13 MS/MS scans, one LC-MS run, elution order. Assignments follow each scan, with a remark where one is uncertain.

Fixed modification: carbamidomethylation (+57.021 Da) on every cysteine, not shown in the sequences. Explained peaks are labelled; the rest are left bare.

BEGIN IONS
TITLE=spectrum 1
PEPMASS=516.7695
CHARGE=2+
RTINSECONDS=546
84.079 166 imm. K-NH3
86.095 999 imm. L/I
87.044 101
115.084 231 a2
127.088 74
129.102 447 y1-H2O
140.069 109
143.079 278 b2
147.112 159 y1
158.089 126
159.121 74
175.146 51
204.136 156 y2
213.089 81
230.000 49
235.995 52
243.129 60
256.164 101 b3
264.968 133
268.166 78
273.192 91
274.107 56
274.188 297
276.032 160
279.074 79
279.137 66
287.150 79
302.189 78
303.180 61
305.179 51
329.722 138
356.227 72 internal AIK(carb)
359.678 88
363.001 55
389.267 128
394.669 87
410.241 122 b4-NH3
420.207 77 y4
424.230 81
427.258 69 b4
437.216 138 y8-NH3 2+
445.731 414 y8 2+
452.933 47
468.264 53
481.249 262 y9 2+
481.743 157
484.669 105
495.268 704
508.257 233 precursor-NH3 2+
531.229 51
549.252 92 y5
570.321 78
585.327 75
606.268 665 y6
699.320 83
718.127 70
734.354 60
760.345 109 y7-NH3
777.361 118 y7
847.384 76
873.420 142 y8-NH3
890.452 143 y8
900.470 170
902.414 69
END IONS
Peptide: AAIK(carb)GESEGK (0.90)
Modifications: carbamylation on K4 | Calculated mass: 1031.5247 Da | Precursor mass error: -0.3 ppm | Share of listed intensity explained: 54% | Cleavages seen: 8 of 9 | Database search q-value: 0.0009 | Order not fixed by the main ion series: S7-E8

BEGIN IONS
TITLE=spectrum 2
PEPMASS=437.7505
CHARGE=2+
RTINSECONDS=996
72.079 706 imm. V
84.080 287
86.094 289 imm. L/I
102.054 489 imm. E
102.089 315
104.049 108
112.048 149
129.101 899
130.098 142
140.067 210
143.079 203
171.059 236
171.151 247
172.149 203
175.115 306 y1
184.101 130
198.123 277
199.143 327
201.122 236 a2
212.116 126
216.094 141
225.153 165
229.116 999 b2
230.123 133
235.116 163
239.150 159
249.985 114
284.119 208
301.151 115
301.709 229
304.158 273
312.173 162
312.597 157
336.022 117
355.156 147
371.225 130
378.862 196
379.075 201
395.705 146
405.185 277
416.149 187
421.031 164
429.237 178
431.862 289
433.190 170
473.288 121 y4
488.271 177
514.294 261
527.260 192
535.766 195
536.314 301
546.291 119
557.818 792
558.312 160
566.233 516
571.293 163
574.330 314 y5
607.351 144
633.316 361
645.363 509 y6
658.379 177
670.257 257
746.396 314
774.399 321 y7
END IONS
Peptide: VEATALNR via the M+1 peak (0.75); alternatively another sequence or form (0.25)

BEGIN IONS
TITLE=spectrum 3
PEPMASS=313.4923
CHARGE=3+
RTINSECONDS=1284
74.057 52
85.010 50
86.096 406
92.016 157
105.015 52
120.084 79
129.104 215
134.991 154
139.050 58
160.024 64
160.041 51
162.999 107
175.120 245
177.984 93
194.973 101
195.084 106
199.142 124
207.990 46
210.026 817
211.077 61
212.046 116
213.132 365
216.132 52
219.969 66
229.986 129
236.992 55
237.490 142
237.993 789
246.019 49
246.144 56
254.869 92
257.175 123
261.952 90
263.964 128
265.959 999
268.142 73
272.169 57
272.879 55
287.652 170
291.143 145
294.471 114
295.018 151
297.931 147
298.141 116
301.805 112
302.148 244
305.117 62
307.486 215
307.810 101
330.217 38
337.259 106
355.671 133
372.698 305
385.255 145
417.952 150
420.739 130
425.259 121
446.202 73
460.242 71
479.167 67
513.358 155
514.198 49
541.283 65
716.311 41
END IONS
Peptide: unknown

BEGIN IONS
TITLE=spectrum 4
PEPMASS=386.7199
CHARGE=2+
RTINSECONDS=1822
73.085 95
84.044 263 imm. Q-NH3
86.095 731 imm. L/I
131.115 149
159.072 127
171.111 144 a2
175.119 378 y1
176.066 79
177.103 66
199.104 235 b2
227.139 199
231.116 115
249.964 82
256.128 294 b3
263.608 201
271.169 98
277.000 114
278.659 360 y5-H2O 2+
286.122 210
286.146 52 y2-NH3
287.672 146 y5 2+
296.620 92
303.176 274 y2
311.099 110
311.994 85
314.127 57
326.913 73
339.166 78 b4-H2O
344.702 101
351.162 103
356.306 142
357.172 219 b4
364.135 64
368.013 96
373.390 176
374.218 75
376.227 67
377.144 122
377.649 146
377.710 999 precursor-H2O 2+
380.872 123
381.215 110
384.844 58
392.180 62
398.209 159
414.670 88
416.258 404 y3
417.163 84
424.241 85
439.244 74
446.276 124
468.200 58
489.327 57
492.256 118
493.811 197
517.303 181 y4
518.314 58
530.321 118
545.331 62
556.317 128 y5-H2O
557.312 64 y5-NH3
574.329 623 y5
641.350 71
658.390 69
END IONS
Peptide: (fo)-GLGTIQR (0.85); alternatively another sequence or form (0.15)
Modifications: formylation on the N-terminus | Calculated mass: 771.4239 Da | Precursor mass error: +1.7 ppm | Share of listed intensity explained: 54% | Cleavages seen: 5 of 6 | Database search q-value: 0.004 | Order not fixed by the main ion series: G1-L2

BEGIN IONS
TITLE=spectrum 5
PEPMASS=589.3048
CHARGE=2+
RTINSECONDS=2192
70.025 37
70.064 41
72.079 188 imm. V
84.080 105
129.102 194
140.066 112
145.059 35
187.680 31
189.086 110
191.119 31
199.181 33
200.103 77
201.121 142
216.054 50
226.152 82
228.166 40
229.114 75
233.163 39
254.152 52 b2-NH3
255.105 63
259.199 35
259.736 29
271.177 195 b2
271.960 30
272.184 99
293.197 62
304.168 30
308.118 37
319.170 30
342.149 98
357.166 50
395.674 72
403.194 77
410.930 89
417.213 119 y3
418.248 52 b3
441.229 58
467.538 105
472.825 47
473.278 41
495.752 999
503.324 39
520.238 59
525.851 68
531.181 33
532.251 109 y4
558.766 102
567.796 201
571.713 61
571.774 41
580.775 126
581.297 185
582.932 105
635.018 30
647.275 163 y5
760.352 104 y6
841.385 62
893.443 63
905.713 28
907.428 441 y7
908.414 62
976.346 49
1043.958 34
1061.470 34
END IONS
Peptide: VK(carb)FLDDQNR (0.85); alternatively another sequence or form (0.15)
Modifications: carbamylation on K2 | Calculated mass: 1176.5887 Da | Precursor mass error: +5.4 ppm | Share of listed intensity explained: 23% | Cleavages seen: 5 of 8 | Order not fixed by the main ion series: V1-K2, Q7-R9

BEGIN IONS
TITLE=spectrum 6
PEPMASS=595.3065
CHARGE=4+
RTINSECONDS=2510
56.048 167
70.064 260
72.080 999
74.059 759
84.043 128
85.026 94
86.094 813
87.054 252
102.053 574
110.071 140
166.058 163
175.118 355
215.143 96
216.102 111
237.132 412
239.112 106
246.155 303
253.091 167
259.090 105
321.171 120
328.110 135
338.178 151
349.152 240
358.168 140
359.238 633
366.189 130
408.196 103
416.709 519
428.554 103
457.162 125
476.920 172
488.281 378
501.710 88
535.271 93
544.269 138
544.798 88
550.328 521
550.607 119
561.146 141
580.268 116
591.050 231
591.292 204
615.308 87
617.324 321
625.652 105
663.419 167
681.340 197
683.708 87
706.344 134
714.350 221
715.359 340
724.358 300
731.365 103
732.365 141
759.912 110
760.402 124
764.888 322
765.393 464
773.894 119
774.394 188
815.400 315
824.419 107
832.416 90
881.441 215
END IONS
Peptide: unidentified

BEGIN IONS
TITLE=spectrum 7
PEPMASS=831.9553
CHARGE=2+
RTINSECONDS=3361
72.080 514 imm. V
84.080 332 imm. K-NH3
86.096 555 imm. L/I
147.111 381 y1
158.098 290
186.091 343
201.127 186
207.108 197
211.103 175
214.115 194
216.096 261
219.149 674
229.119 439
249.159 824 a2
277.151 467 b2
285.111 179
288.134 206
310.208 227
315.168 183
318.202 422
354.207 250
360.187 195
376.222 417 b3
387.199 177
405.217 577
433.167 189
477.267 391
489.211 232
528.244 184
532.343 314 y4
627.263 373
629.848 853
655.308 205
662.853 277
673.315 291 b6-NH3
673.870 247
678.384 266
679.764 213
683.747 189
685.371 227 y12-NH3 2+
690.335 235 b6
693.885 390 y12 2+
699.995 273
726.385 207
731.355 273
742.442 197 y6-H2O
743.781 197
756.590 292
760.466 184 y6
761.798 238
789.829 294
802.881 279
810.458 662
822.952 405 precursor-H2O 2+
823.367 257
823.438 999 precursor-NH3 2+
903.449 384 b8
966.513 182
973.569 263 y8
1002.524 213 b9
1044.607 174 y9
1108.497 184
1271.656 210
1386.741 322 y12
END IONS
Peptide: YIVENANVVETIK(carb)K (0.80); alternatively YIVENANVVETIKK(carb) (0.05); alternatively another sequence or form (0.15)

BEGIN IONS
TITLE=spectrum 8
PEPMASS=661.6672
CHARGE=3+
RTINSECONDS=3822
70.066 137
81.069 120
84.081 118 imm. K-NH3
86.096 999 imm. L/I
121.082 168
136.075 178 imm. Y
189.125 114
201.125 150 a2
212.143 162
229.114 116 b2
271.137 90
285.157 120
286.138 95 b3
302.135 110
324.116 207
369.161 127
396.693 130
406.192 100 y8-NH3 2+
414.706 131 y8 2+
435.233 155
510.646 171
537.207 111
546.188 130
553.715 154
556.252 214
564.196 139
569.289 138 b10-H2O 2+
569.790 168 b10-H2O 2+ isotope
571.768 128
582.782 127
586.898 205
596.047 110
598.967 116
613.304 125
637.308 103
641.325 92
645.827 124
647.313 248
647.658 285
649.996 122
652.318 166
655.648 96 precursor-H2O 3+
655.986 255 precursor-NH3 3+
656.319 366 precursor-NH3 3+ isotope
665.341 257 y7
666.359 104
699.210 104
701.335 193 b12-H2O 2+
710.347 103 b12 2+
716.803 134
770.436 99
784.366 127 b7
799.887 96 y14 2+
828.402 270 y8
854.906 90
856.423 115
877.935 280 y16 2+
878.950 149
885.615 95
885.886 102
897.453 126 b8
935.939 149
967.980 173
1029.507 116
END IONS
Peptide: IDGVDHFLSK(carb)YTSGSSVK (0.40); alternatively another sequence or form (0.60)

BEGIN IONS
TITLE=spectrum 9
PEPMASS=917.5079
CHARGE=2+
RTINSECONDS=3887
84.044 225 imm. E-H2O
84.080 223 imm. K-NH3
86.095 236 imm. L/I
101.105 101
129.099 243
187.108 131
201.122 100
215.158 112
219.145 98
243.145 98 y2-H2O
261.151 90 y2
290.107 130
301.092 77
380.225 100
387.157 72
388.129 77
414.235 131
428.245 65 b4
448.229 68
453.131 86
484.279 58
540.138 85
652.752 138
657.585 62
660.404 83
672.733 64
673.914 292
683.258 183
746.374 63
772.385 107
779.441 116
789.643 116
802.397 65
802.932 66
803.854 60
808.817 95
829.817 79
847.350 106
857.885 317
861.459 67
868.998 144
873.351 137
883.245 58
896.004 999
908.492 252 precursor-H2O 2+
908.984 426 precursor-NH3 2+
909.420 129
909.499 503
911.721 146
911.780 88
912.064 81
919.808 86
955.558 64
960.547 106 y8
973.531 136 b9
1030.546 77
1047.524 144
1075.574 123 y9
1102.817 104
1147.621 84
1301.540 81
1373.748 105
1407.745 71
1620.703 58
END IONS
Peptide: KGELFLADVSTQLK(carb)NK (0.35); alternatively another sequence or form (0.65)

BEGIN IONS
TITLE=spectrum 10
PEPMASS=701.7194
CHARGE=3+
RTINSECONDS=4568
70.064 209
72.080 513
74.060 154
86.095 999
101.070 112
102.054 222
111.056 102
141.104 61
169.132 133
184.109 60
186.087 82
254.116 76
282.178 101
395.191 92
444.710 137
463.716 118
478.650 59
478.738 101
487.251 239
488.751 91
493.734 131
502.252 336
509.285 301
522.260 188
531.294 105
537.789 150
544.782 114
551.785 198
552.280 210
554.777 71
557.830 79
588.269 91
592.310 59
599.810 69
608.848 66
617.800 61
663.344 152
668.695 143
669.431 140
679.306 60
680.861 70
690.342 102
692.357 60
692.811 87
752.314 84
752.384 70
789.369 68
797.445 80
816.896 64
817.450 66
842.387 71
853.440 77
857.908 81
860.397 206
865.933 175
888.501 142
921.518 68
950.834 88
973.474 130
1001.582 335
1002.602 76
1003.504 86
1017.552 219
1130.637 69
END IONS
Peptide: not identified

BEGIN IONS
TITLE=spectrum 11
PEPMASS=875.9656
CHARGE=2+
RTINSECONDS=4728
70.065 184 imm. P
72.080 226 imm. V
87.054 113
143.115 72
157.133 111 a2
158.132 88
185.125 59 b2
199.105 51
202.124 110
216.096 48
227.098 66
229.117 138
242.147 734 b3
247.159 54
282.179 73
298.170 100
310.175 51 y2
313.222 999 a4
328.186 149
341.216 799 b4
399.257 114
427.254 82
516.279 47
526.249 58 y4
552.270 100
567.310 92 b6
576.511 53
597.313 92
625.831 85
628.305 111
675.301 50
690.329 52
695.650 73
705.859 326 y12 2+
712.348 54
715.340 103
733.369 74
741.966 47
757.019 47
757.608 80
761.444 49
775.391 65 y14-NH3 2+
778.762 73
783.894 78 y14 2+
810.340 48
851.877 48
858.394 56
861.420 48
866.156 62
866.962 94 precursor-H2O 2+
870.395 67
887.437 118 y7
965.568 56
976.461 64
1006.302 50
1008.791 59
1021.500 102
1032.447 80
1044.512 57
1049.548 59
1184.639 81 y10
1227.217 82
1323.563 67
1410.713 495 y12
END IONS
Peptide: AIGVPEPLSVYVDTYK (0.55); alternatively another sequence or form (0.45)

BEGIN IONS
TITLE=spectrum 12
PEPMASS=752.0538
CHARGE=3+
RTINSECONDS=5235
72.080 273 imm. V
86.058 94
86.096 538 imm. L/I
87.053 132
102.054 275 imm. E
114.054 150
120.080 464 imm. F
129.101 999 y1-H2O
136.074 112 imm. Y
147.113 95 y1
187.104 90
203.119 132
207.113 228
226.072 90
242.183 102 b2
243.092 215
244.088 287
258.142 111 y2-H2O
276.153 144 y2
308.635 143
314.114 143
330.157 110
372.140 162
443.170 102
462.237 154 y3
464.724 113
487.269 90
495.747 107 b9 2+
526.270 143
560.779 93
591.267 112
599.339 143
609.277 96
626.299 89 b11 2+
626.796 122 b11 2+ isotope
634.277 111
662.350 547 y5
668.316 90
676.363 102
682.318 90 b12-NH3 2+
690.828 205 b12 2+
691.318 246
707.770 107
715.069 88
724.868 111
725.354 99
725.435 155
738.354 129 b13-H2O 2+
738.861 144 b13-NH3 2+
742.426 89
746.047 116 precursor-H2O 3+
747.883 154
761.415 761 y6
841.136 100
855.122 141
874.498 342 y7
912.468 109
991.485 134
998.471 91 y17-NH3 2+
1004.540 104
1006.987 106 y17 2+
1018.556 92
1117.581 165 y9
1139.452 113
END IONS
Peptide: IKPADNTYSFNELVSLWEK (0.99)
Modifications: none | Calculated mass: 2253.1317 Da | Precursor mass error: +3.5 ppm | Share of listed intensity explained: 56% | Cleavages seen: 10 of 18 | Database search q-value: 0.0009 | Order not fixed by the main ion series: I1-K2, P3-S9, S15-L16

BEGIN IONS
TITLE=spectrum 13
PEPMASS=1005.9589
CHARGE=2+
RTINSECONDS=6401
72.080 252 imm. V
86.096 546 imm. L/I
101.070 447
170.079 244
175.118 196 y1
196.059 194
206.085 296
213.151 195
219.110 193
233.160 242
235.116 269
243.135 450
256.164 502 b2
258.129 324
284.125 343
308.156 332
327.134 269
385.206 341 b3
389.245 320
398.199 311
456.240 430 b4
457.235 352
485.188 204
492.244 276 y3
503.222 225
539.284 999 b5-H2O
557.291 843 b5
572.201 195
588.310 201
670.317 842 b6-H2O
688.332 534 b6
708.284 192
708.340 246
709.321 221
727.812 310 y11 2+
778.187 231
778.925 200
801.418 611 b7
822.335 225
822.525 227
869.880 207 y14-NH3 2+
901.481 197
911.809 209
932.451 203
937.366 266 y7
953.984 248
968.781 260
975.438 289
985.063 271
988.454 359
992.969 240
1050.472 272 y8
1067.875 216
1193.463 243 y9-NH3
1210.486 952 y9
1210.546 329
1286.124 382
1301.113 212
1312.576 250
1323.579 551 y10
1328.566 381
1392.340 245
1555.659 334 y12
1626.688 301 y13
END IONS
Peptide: (carb)-VLEATMICIDNSEWMR (0.90)
Modifications: carbamylation on the N-terminus | Calculated mass: 2009.9009 Da | Precursor mass error: +1.2 ppm | Share of listed intensity explained: 46% | Cleavages seen: 10 of 15 | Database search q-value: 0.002 | Order not fixed by the main ion series: V1-L2, D10-E13, W14-M15

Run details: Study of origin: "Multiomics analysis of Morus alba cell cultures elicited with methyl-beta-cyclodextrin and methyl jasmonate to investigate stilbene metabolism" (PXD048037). Species: Morus alba. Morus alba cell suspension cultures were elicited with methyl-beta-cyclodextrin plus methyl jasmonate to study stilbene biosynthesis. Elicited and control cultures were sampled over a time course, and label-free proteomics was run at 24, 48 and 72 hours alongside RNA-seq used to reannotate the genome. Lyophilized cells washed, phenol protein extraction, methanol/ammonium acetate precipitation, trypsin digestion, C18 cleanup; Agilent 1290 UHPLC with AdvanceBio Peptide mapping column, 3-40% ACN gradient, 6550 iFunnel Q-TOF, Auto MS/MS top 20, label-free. Protease used: trypsin. Instrument: 6550 iFunnel Q-TOF LC/MS (fragmentation by CID).